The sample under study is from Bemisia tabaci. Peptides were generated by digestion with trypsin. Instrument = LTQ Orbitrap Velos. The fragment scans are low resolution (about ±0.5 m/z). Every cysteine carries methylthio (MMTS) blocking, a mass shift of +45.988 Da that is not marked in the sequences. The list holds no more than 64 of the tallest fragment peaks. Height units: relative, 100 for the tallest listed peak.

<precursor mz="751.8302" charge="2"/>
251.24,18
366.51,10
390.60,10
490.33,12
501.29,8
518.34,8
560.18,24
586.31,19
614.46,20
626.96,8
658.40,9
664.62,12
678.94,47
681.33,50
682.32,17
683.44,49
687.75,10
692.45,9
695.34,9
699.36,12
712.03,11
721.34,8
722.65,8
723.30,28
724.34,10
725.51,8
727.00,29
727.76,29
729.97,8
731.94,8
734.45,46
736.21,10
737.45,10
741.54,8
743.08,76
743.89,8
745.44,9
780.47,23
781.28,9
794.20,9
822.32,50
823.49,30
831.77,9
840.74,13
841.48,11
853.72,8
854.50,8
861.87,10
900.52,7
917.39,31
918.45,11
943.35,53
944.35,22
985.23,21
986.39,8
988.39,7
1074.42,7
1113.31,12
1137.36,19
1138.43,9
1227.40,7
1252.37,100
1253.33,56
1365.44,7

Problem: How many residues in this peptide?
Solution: Residue count: 12.

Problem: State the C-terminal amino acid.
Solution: K, that is, lysine.

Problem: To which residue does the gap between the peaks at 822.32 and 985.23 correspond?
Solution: Spacing 162.91 -> tyrosine (Y), residue mass 163.06.

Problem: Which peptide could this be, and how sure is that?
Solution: HIDCAHVYQNEK
Chance of being right: 0.99

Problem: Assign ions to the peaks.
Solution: y10 = 1252.37, precursor-H2O 2+ = 743.08, y10 M+1 = 1253.33, y5 = 681.33, b7 = 822.32, y11 2+ = 683.44, b11 2+ = 678.94, y7 = 917.39, b7 M+1 = 823.49, b6 = 723.30, y6 = 780.47, b8 = 985.23, b10 2+ = 614.46, y9 = 1137.36, b5 = 586.31, b2 = 251.24, y5 M+1 = 682.32, b9 = 1113.31, y7 M+1 = 918.45, b6 M+1 = 724.34, y9 M+1 = 1138.43, y6 M+1 = 781.28, y4 = 518.34, y10 2+ = 626.96, b8 M+1 = 986.39, y4-NH3 = 501.29, y11 = 1365.44, y7-NH3 = 900.52, y8 = 988.39, b10 = 1227.40